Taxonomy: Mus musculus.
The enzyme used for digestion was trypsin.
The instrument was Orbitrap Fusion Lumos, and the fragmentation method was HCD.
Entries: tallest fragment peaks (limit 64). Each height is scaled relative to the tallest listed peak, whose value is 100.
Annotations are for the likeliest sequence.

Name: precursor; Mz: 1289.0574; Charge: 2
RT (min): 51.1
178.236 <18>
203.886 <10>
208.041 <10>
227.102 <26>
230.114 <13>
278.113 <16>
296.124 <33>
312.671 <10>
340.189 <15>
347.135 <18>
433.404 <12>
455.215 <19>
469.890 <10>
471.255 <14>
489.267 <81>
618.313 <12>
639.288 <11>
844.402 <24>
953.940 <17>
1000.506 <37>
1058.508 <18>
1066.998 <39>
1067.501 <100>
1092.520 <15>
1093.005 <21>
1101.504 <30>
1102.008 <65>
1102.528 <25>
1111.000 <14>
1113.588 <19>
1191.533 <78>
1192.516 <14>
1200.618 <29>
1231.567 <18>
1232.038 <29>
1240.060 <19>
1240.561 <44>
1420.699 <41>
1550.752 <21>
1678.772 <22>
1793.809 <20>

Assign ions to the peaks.
y5 489.27; y6 +E 618.31; y8 +PE 844.40; y9 +R 1000.51; y10 +I 1113.59; y11 +S 1200.62; y13 +GY 1420.70; y15 +EE 1678.77; y16 +D 1793.81; y17++ +L 953.94; y19++ +PE 1067.00; b2 +YN 278.11; y5-H2O 471.26; y20-H3PO4++ 1101.50; b3-H3PO4 347.14; parent-H3PO4++ 1240.06; internal PE 227.10; internal PELD 455.22; y20-H3PO4++ isotope 1102.01; parent-H3PO4++ isotope 1240.56

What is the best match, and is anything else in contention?
1. YNS[Phospho]PELDEEGYSIRPEEPGSTK (confidence 0.99)

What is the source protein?
SH3-containing GRB2-like protein 3-interacting protein 1 (Sgip1, Q8VD37), residues 76 to 97.

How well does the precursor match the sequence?
The mass error is +1.8 ppm, as the calculated m/z is 1289.0551.